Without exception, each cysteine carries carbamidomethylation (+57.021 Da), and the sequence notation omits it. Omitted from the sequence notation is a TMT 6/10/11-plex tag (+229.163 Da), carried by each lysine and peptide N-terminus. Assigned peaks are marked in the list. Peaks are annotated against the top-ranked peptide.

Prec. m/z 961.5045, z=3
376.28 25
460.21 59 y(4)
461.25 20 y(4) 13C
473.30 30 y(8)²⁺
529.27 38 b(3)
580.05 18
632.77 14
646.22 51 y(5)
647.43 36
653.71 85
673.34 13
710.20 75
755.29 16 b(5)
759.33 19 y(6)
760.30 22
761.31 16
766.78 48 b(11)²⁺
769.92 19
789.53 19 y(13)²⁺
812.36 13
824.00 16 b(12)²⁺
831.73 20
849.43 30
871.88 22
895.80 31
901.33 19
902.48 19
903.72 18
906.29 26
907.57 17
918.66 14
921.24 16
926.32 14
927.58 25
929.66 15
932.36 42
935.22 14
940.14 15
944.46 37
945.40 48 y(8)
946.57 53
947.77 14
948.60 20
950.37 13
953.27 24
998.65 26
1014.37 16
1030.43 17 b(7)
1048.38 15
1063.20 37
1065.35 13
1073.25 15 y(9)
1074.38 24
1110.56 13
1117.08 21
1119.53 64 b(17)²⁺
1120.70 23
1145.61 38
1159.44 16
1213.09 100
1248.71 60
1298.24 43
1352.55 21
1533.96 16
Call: VSLPEFQQFLLDYQGELWAVDR (probable, 90%)
Formula: C132[13C]4H201N30[15N]O38; Monoisotopic mass: 2881.4853 Da; Intensity explained: 26%; Bonds covered: 11 of 21; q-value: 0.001; Observed mass: 2881.492 Da

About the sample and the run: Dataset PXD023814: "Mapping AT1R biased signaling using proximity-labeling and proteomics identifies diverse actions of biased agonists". Material from Homo sapiens was analysed. The sample: material: cells (streptavidin-enriched proximity-labeled proteins); genotype: doxycycline-inducible AT1R-APEX overexpression; extract: biotin-streptavidin enrichment; method: TMT multiplexed labeling, Orbitrap. Proteolytic enzyme: trypsin. Which fragmentation method? CID. Fragment m/z values are accurate only to about 0.5.